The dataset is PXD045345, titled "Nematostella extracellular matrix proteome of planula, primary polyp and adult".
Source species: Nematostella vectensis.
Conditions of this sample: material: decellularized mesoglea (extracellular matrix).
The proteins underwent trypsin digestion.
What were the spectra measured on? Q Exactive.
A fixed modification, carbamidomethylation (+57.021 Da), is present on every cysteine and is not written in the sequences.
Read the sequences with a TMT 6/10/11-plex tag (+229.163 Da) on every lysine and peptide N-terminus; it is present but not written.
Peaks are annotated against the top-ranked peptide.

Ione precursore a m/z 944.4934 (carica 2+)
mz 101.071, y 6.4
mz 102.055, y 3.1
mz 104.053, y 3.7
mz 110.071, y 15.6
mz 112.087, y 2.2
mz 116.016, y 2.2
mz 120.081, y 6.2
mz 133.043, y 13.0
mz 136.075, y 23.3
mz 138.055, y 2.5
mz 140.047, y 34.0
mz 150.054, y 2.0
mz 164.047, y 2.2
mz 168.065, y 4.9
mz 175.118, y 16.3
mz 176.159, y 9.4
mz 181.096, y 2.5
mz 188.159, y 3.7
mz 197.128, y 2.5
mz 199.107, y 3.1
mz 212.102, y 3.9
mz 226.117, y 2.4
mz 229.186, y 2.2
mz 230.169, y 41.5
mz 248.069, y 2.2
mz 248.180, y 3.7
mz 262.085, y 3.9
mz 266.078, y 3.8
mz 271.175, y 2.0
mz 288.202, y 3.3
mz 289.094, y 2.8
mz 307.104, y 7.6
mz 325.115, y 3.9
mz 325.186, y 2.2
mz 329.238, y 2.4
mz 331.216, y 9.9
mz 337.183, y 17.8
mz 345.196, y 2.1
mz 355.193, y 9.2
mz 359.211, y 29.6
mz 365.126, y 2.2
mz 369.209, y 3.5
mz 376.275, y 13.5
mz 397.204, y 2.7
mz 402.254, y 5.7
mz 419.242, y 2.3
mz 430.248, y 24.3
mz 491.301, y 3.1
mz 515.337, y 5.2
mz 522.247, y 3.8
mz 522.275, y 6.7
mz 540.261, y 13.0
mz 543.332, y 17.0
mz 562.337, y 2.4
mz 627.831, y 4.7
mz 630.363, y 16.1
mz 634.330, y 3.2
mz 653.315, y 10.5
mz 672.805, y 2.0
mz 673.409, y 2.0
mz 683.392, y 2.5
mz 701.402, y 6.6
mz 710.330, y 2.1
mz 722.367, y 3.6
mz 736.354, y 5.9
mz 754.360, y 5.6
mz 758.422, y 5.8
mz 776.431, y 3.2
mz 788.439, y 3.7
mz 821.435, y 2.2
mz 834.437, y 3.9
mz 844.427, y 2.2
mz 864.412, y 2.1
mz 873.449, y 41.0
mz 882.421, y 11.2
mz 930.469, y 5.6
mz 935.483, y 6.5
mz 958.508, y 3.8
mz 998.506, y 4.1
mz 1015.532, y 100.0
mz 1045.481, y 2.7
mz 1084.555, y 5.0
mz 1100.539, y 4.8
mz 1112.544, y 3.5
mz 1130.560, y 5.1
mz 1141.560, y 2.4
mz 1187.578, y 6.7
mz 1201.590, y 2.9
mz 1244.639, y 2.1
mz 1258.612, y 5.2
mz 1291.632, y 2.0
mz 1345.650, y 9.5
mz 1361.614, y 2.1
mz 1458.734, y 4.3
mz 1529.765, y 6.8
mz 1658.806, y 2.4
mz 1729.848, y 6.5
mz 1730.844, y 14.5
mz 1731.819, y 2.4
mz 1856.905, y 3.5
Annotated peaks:
m/z 101.071: immonium Q
m/z 102.055: immonium E
m/z 104.053: immonium M
m/z 112.087: immonium R-NH3
m/z 175.118: y1+
m/z 212.102: internal PN
m/z 230.169: intact tag
m/z 271.175: y2-NH3+
m/z 288.202: y2+
m/z 325.186: internal PNL
m/z 331.216: a1+
m/z 359.211: b1+
m/z 402.254: a2+
m/z 419.242: y3+
m/z 430.248: b2+
m/z 515.337: a3+
m/z 543.332: b3+
m/z 630.363: b4+
m/z 634.330: y5+
m/z 673.409: a5+
m/z 683.392: b5-H2O+
m/z 701.402: b5+
m/z 758.422: b6+
m/z 844.427: y7-NH3+
m/z 873.449: b7+
m/z 930.469: b8+
m/z 935.483: parent-H2O++
m/z 958.508: y8+
m/z 998.506: y9-NH3+
m/z 1015.532: y9+
m/z 1112.544: y10-H2O+
m/z 1130.560: y10+
m/z 1141.560: b10+
m/z 1187.578: y11+
m/z 1258.612: y12+
m/z 1345.650: y13+
m/z 1458.734: y14+
m/z 1529.765: y15+
Shortlist:
#1 EALSAGN[Deamidated]GPNLSQMLR | confident
Calculated monoisotopic mass: 1886.9723 Da
Precursor mass error: -0.0 ppm
Intensity explained: 54%
Cleavages seen: 13 of 15
Neutral mass: 1886.972 Da
Stretches of unproven order: P9-N10, S12-Q13